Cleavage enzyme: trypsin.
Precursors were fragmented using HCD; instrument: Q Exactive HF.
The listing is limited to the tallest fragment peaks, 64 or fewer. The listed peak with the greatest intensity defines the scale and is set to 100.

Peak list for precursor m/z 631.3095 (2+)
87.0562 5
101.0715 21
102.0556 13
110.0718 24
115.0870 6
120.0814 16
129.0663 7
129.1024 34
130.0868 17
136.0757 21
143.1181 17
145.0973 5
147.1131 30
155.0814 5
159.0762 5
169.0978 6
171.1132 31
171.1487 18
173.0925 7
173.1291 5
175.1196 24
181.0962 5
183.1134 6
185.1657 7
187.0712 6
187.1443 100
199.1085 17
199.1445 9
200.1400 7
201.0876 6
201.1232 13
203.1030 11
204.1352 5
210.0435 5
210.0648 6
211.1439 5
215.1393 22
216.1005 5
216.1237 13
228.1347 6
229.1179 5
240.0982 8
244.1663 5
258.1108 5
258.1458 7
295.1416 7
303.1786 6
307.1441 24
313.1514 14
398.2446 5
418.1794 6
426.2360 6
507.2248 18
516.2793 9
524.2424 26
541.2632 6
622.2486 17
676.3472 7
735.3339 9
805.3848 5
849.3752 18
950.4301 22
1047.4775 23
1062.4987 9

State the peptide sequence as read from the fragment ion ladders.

The neutral mass is 1260.604 Da for the 2+ precursor at m/z 631.3095.

From the C-terminus, the y series, with water plus one proton (19.018) as its origin:
y1 147.1131: +128.0953 = K
y2 307.1441: +160.0310 = C(+57.02)
y4 507.2248: +200.0807 = maybe A + E; order not shown
y5 622.2486: +115.0238 = D
y6 735.3339: +113.0853 = L/I
y7 849.3752: +114.0413 = N
y8 950.4301: +101.0549 = T
y9 1047.4775: +97.0474 = P
MH+ exceeds the last y ion by 214.13, corresponding to maybe L/I + T; order not shown

Putting the steps together: [gap 214.13]PTNLD[gap 200.0807]C[+57.0215]K. This is not a full sequence. Mass does not tell L from I, so L stands for either.

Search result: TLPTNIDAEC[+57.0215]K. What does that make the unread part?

214.13 = TL (calculated 214.132)
200.0807 = AE (calculated 200.080)
Peptide mass: 1260.602 Da (calculated).

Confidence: 0.99
Assigned peaks:
imm(N)	87.0562
imm(E)	102.0556
y(1)-H2O	129.1024
y(1)-NH3	130.0868
y(1)	147.1131
a(2)	187.1443
b(2)	215.1393
int. PTN-H2O	295.1416
y(2)	307.1441
int. PTN	313.1514
y(3)-H2O	418.1794
int. LPTN	426.2360
y(4)	507.2248
y(9)^2	524.2424
int. PTNID	541.2632
y(5)	622.2486
y(6)	735.3339
y(7)	849.3752
y(8)	950.4301
y(9)	1047.4775